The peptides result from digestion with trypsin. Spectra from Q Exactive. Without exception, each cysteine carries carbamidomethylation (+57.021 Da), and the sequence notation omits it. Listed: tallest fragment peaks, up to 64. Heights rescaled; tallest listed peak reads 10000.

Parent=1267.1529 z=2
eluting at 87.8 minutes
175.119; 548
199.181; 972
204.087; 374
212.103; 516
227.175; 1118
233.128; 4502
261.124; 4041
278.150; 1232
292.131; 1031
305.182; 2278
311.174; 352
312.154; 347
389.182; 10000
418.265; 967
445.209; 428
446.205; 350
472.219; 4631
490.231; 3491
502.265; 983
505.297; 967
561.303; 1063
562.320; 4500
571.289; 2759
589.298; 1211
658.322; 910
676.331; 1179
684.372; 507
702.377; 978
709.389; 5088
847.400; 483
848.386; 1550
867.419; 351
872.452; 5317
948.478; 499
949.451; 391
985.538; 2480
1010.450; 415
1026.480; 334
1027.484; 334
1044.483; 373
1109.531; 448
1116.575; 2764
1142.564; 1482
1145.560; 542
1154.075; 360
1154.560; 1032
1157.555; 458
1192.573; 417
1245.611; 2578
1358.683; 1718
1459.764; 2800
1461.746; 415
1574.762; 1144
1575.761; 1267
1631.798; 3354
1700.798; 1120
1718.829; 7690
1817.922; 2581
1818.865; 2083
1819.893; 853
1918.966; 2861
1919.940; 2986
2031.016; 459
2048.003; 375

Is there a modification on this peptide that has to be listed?
No.

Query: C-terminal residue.
K, that is, lysine.

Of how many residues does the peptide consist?
Residue count: 23.

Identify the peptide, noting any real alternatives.
LLPYQTVSGDTLEMLYFGSLSAK - confident, 99%

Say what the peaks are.
int. PYQ = 389.182, y16 = 1718.829, y8 = 872.452, y7 = 709.389, int. PY-CO = 233.128, y6 = 562.320, int. PY = 261.124, int. PYQT = 490.231, y15 = 1631.798, y18 = 1918.966, y13 = 1459.764, y10 = 1116.575, y17 = 1817.922, y11 = 1245.611, y9 = 985.538, y3 = 305.182, y12 = 1358.683, y14 M+1 = 1575.761, int. PYQTV = 589.298, int. PYQTVS = 676.331, y14 = 1574.762, y16-H2O = 1700.798, b2 = 227.175, int. YQ = 292.131, int. LPYQ = 502.265, a2 = 199.181, y4 = 418.265, y5 = 505.297, y21-NH3++ = 1145.560, y21++ = 1154.075

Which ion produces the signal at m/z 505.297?
The peak at m/z 505.297 is y5: the last 5 residues (SLSAK), charge 1+.

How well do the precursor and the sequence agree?
Calc. m/z 1267.1484, error +3.6 ppm.

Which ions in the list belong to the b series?
b2.